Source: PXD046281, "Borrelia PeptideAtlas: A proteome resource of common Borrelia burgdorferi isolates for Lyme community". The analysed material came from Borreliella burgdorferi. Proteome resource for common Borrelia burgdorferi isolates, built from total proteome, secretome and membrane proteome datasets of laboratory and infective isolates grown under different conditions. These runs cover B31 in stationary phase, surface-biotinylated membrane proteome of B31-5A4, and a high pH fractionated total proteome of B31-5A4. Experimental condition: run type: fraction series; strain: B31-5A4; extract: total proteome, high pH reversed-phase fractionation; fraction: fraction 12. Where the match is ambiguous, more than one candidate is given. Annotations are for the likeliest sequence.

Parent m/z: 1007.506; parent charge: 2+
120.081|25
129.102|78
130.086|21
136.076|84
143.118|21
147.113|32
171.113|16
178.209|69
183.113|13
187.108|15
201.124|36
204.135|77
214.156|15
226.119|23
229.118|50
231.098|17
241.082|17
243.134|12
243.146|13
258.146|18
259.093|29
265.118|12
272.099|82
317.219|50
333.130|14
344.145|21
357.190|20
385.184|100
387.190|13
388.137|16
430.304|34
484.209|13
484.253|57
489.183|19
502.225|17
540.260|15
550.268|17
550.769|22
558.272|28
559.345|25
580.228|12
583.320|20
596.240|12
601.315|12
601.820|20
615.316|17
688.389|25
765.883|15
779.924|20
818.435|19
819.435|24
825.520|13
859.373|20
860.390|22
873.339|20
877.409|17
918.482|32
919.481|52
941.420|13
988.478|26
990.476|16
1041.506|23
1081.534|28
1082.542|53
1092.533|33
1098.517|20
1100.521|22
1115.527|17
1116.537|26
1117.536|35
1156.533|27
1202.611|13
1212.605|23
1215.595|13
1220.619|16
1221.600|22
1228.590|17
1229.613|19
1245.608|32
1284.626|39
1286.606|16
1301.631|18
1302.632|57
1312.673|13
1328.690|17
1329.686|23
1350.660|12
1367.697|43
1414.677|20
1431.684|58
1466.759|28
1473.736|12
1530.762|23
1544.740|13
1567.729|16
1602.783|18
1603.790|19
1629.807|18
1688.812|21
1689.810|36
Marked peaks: none
Sequences that fit: no confident match